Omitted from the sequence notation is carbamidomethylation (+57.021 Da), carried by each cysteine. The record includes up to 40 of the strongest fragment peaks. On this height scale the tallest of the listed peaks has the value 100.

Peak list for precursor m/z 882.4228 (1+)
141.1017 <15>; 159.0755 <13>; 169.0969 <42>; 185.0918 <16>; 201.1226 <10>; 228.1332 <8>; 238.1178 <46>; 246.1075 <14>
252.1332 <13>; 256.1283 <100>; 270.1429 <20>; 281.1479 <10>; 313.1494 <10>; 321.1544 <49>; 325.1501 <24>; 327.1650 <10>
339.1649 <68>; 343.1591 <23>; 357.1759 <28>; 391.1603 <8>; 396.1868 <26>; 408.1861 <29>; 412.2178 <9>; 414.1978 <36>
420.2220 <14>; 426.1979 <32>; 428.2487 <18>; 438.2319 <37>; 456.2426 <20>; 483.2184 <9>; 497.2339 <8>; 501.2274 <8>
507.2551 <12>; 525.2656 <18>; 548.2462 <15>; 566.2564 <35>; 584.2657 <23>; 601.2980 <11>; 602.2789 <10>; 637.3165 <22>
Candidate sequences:
- SASPASTVY (very high, 99%)
Mass error: +2.8 ppm; Explained intensity: 46%; Backbone bonds with an ion: 6 of 8; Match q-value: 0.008; Precursor neutral mass: 881.416 Da
Matched peaks: 159.0755 is b2, 238.1178 is int(ASP-H2O), 246.1075 is b3, 256.1283 is int(ASP), 281.1479 is y2, 325.1501 is b4-H2O, 327.1650 is int(ASPA), 343.1591 is b4, 357.1759 is int(PAST), 396.1868 is b5-H2O, 414.1978 is b5, 456.2426 is int(PASTV), 483.2184 is b6-H2O, 501.2274 is b6, 584.2657 is b7-H2O, 602.2789 is b7, 637.3165 is y6

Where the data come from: Conditions of this sample: organism: Homo sapiens infected with Mycobacterium bovis BCG; strain: THP-1; material: macrophage-like cells (PMA-differentiated); treatment: infection with BCG-GFP; extract: HLA class I-bound peptides (W6/32 immunoprecipitation); fraction: pooled odd HPLC fractions. The spectra come from peptides that were not subjected to protease digestion. Measurements were performed with Orbitrap Fusion Lumos as the instrument.